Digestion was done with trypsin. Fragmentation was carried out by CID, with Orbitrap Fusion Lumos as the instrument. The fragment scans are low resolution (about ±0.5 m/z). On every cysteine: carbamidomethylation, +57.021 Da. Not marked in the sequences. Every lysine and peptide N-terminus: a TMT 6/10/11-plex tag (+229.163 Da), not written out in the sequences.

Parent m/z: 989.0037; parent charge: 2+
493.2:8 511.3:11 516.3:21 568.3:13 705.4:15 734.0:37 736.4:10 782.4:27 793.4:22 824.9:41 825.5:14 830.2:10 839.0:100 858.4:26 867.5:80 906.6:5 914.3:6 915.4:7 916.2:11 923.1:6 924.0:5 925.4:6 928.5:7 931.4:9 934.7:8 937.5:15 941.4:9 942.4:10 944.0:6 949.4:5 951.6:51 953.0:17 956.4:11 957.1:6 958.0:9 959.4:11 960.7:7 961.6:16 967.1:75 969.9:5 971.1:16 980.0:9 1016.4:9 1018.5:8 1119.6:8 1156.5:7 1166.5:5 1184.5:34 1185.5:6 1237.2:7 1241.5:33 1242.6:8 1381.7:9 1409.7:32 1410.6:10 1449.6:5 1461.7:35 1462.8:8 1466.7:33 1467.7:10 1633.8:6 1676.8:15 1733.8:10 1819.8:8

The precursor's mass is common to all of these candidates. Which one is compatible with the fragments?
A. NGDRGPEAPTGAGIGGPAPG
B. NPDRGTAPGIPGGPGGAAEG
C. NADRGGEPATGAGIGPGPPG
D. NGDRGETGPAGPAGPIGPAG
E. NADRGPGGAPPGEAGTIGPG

Answer: D

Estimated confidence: 0.99
Explained peaks:
493.2	y6-H2O
511.3	y6
516.3	b3
568.3	y7
705.4	b13^2+
734.0	b14^2+
736.4	y9
782.4	b15^2+
793.4	y10
839.0	b16^2+
858.4	b6
867.5	b17^2+
916.2	b18^2+
931.4	a7
941.4	b7-H2O
942.4	b7-NH3
951.6	b19^2+
959.4	b7
961.6	y12
980.0	precursor-H2O^2+
1016.4	b8
1018.5	y13
1119.6	y14
1156.5	a10
1166.5	b10-H2O
1184.5	b10
1185.5	b10 isotope
1241.5	b11
1242.6	b11 isotope
1381.7	a13
1409.7	b13
1410.6	b13 isotope
1449.6	b14-NH3
1461.7	y17
1462.8	y17 isotope
1466.7	b14
1467.7	b14 isotope
1633.8	y19
1676.8	b16
1733.8	b17